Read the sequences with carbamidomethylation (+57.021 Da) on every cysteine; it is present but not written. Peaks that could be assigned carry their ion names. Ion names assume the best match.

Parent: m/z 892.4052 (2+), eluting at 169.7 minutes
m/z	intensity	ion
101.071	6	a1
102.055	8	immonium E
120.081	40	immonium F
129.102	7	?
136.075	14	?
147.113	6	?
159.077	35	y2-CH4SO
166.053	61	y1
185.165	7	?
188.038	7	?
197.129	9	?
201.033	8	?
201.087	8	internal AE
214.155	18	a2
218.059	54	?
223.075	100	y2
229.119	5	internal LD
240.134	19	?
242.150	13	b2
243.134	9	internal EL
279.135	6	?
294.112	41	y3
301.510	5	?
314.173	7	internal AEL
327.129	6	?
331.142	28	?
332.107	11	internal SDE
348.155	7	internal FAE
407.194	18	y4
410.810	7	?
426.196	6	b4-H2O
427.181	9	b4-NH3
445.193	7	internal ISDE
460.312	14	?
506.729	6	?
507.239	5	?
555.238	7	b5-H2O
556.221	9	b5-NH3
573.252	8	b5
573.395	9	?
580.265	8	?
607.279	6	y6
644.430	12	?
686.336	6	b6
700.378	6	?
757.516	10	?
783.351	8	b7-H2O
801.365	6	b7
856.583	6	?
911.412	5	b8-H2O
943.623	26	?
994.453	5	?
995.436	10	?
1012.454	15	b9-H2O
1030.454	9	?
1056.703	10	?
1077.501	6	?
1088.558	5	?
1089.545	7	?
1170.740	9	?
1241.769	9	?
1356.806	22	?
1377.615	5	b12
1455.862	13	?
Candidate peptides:
1. QISDELDQTFAELAGM(+15.99) (prob. 99%)
PTMs: oxidation on M16 | Elemental formula: C75H118N18O30S | Calculated mass: 1782.7982 Da | Precursor error: -1.3 ppm | Bonds covered: 9 of 15 | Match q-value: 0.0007 | Source protein: Tropomyosin (DPMN_114642, A0A9D4QRY0) | Location: 269-284 | Precursor neutral mass: 1782.796 Da

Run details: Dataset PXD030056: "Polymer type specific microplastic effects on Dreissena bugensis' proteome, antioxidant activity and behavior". organism=Dreissena rostriformis bugensis. Sample details: material: digestive gland. Digest: trypsin. The mass spectrometer was Q Exactive HF-X.